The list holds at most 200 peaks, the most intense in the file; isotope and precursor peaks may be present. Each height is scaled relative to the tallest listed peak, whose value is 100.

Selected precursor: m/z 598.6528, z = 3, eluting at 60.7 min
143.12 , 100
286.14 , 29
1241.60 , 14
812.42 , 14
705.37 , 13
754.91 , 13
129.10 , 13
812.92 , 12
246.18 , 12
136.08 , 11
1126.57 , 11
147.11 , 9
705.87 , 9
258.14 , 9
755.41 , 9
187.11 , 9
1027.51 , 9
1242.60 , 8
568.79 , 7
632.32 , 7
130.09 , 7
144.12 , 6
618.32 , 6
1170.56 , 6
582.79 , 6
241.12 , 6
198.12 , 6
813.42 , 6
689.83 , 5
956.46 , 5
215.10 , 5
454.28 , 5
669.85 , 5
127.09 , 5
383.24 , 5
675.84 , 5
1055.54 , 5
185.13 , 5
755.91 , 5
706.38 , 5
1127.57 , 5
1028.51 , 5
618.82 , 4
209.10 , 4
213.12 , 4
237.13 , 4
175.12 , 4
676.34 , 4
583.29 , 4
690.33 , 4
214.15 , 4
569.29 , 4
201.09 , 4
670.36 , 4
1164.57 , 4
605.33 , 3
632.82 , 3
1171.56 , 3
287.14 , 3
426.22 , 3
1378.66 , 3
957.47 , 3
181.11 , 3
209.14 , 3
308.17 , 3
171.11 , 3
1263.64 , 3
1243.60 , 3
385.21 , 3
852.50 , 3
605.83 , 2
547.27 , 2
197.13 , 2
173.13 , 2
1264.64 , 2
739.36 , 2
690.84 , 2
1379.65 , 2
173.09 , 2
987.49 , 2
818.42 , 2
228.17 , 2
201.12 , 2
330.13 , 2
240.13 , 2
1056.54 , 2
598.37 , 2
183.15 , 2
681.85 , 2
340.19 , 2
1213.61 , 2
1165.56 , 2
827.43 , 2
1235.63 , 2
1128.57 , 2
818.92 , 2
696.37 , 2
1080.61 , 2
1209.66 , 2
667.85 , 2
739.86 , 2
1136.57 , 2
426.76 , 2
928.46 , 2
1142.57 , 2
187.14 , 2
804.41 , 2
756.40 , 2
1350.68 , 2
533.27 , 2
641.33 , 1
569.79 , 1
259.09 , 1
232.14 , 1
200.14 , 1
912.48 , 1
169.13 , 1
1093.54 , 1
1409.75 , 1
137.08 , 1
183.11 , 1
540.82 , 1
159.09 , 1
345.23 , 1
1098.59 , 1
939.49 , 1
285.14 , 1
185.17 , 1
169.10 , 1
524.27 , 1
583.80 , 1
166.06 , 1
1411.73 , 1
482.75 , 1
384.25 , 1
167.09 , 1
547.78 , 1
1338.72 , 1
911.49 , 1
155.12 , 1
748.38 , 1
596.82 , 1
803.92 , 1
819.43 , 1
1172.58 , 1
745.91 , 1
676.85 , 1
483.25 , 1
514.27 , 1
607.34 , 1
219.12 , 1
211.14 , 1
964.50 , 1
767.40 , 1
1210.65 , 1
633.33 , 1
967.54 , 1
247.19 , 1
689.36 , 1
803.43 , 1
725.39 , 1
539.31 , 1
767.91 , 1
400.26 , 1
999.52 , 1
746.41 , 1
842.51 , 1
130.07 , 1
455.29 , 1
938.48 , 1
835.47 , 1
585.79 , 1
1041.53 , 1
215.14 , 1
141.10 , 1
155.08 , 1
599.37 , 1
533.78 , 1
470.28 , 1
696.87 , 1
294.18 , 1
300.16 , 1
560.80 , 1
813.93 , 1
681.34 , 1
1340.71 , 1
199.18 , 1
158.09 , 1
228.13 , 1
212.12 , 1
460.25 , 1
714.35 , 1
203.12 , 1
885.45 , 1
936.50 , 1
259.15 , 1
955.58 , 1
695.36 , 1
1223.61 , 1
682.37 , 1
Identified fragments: [(129.10, "y1-H2O"), (130.09, "y1-NH3"), (143.12, "a1"), (144.12, "a1 isotope"), (147.11, "y1"), (171.11, "b1"), (173.09, "internal AE-CO"), (181.11, "internal AH-CO"), (187.11, "internal DV-CO"), (201.09, "internal AE"), (209.10, "internal AH"), (209.14, "internal HV-CO"), (215.10, "internal DV"), (228.17, "y2-H2O"), (237.13, "internal HV"), (246.18, "y2"), (247.19, "y2 isotope"), (258.14, "a2"), (259.09, "internal EE"), (259.15, "a2 isotope"), (286.14, "b2"), (287.14, "b2 isotope"), (300.16, "internal VAE"), (308.17, "internal AHV"), (330.13, "internal AEE"), (383.24, "y3"), (384.25, "y3 isotope"), (385.21, "b3"), (426.76, "y7²⁺"), (454.28, "y4"), (514.27, "internal ELDR"), (596.82, "y10-NH3²⁺"), (605.33, "y10²⁺"), (605.83, "y10²⁺ isotope"), (669.85, "y11²⁺"), (670.36, "y11²⁺ isotope"), (696.37, "y12-H2O²⁺"), (696.87, "y12-H2O²⁺ isotope"), (705.37, "y12²⁺"), (705.87, "y12²⁺ isotope"), (706.38, "y12²⁺ 2nd isotope"), (754.91, "y13²⁺"), (755.41, "y13²⁺ isotope"), (755.91, "y13²⁺ 2nd isotope"), (812.42, "y14²⁺"), (812.92, "y14²⁺ isotope"), (813.42, "y14²⁺ 2nd isotope"), (835.47, "y7-NH3"), (852.50, "y7"), (967.54, "y8"), (1080.61, "y9"), (1209.66, "y10"), (1210.65, "y10 isotope"), (1409.75, "y12")]
Leading candidate: (cam)-IDVAEELDRLEAHVK (confidence 0.85)
Modifications: carbamidomethylation on the N-terminus; Monoisotopic mass: 1792.9319 Da; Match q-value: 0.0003; Protein: Endoribonuclease YicC (yicC, P23839); Precursor neutral mass: 1792.937 Da; Stretches of unproven order: R9-E11

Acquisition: The material is from Escherichia coli. The digest was prepared with trypsin. How were the spectra acquired? On Q Exactive, using HCD.